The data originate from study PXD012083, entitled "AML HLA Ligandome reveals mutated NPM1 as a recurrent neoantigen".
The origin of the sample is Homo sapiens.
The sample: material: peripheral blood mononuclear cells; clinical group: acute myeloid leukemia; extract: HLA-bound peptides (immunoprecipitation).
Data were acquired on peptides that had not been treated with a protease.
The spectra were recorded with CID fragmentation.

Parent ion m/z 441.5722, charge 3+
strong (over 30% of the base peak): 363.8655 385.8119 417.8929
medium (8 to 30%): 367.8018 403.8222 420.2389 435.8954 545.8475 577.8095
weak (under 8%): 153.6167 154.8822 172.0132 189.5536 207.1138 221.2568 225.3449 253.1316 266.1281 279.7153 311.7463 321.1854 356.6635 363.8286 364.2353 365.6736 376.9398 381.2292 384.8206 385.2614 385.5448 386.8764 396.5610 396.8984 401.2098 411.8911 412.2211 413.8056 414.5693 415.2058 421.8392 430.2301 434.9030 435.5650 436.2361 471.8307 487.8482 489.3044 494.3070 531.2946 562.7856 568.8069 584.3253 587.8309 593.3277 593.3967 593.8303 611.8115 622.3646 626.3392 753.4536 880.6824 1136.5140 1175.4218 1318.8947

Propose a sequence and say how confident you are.
APSRNGM(+15.99)VLKPH, probability 99%

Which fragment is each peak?
417.89 = y11(3+); 420.24 = precursor-CH4SO(3+); 577.81 = y10(2+); 435.90 = precursor-NH3(3+); 626.34 = y11(2+); 435.57 = precursor-H2O(3+); 494.31 = y4; 381.23 = y3; 584.33 = b11(2+); 365.67 = b7(2+); 415.21 = b8(2+); 253.13 = y2; 385.54 = y10(3+); 568.81 = y10-H2O(2+); 356.66 = b7-H2O(2+)